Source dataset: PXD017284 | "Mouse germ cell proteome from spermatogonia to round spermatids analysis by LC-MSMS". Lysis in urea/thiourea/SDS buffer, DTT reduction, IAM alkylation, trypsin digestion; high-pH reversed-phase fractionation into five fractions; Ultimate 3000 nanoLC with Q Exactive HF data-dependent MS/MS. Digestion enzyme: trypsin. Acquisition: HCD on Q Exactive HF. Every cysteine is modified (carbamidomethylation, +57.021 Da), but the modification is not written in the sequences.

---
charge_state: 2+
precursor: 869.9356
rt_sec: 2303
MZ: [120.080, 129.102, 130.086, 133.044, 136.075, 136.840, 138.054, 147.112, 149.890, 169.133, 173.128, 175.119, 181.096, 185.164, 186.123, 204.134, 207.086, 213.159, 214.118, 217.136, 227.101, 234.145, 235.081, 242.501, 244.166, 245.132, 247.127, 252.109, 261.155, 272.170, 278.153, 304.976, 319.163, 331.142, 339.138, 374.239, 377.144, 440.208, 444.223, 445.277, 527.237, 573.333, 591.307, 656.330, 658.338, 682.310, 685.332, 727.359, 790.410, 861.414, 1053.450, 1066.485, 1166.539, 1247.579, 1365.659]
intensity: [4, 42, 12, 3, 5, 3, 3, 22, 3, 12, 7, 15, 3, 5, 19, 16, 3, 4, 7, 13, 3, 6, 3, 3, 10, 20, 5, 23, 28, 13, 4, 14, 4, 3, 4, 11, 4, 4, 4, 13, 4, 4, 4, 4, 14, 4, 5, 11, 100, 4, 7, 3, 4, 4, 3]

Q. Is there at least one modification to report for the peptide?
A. Modifications to report: none.

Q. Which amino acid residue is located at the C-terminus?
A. That is lysine (K).

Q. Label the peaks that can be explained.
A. y1 = 147.112; y2 = 204.134; y3 = 261.155; y4 = 374.239; y5 = 445.277; y6 = 573.333; b2 = 252.109; b3 = 339.138; b6 = 682.310; b9 = 1053.450; b9 2+ = 527.237; b10 = 1166.539; y1-H2O = 129.102; y1-NH3 = 130.086; y2-H2O = 186.123; b2-NH3 = 235.081; prec-NH3 2+ = 861.414

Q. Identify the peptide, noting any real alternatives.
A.
1. HNSTLENQEIQAIGGK - almost certain

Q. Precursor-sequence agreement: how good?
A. Compared with the calculated m/z (869.9396), the error amounts to -4.6 ppm.

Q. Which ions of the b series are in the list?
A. b2, b3, b6, b9 and b10.